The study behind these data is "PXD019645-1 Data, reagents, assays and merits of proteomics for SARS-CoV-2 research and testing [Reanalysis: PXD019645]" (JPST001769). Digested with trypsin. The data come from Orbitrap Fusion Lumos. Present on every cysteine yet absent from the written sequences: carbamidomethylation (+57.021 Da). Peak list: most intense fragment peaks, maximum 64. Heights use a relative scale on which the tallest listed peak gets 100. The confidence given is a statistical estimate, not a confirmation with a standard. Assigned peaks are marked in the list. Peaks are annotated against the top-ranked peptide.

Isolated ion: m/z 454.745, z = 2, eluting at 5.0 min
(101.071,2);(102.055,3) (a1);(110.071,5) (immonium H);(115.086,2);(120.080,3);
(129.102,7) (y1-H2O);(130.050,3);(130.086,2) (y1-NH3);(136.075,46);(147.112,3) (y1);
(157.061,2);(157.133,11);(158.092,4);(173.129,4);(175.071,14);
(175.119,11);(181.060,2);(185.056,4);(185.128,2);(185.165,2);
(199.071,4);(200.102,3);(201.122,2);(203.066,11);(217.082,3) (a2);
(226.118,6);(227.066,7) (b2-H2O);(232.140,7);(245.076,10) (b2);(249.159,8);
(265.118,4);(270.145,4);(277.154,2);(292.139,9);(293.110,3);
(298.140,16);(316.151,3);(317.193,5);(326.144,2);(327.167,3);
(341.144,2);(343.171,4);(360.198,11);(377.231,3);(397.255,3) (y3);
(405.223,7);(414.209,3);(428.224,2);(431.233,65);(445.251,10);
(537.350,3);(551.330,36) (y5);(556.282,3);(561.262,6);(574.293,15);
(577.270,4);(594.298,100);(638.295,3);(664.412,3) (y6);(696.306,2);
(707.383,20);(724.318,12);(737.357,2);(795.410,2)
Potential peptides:
- EDLPGHLK | fairly high
Formula: C40H65N11O13
Calculated mass: 907.4763 Da
Precursor neutral mass: 907.475 Da